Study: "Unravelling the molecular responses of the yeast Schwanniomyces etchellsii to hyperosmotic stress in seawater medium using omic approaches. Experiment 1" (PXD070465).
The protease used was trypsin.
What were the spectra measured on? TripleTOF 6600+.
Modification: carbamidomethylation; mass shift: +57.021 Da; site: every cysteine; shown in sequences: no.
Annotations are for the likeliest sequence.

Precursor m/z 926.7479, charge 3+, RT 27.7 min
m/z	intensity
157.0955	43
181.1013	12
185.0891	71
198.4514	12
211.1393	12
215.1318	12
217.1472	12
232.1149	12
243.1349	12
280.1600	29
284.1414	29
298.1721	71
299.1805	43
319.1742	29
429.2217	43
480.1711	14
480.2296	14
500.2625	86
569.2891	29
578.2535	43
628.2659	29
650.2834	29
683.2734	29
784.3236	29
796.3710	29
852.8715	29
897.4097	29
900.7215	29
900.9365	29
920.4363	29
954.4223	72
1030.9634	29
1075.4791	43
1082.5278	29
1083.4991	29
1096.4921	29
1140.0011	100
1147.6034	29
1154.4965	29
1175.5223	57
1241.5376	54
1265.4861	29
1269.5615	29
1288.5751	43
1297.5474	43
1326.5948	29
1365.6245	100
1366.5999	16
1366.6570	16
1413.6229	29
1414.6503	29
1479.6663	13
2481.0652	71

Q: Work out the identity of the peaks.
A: 157.0955 = a2; 185.0891 = b2; 243.1349 = int EI; 280.1600 = b3-H2O; 284.1414 = int PW; 298.1721 = b3; 319.1742 = y3; 429.2217 = b4; 500.2625 = b5; 569.2891 = b6-H2O; 578.2535 = y6; 796.3710 = y8; 897.4097 = y9; 954.4223 = y10; 1030.9634 = y21^2; 1075.4791 = b10; 1096.4921 = y22^2; 1140.0011 = y23^2; 1175.5223 = y24^2; 1269.5615 = b12; 1288.5751 = y26-H2O^2; 1326.5948 = b13; 1365.6245 = y14; 1413.6229 = b14; 2481.0652 = y25

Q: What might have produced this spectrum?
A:
  SPLMASMDEIHGGSPWGAGTFAGSDGSR [almost certain, 99%]

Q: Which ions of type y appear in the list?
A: y3, y6, y8, y9, y10, y14, y21, y22, y23, y24 and y25.

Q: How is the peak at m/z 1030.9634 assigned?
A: m/z 1030.9634 corresponds to y21^2, i.e. the last 21 residues (DEIHGGSPWGAGTFAGSDGSR), charge 2+.